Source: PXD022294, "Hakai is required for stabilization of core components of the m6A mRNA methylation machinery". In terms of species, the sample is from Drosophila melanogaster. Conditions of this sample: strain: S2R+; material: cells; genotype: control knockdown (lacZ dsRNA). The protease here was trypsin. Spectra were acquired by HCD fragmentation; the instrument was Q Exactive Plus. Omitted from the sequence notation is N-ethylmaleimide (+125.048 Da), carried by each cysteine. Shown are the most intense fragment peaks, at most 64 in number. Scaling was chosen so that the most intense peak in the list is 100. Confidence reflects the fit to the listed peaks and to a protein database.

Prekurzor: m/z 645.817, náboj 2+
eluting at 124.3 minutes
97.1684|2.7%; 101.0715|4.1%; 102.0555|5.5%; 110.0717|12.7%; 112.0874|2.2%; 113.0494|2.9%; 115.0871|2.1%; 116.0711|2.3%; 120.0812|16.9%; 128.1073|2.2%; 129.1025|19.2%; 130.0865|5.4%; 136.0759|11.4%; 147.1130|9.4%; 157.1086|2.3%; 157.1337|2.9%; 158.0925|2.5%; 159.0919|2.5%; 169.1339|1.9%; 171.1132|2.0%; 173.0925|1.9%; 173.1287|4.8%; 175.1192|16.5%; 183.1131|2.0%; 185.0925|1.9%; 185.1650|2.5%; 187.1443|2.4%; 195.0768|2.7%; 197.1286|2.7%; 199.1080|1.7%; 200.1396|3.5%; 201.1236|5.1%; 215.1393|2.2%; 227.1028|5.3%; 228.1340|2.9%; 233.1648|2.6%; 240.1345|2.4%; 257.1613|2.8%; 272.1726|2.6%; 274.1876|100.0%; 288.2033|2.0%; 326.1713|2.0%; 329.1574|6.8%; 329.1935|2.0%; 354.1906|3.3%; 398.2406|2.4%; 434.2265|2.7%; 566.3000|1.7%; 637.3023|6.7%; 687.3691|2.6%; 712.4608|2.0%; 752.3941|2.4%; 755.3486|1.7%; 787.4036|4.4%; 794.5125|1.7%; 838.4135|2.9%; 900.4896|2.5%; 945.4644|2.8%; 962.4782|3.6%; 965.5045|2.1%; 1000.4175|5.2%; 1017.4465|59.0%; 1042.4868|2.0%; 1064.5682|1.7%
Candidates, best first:
1. RGDVCVFDVR, probability 0.90
Modifications: only the fixed ones
Monoisotopic mass: 1289.6187 Da
Matched intensity: 55%
Bond coverage: 4 of 9
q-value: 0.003
Neutral mass: 1289.619 Da
Residues whose order the peaks leave open: R1-D3, V4-V6, F7-D8
Ion assignments: [(175.1192, "y1"), (274.1876, "y2"), (962.4782, "y7"), (329.1574, "b3"), (755.3486, "b6"), (1017.4465, "b8"), (157.1086, "y1-H2O"), (158.0925, "y1-NH3"), (257.1613, "y2-NH3"), (1000.4175, "b8-NH3"), (637.3023, "p-NH3^2+"), (112.0874, "Imm-R-NH3"), (120.0812, "Imm-F")]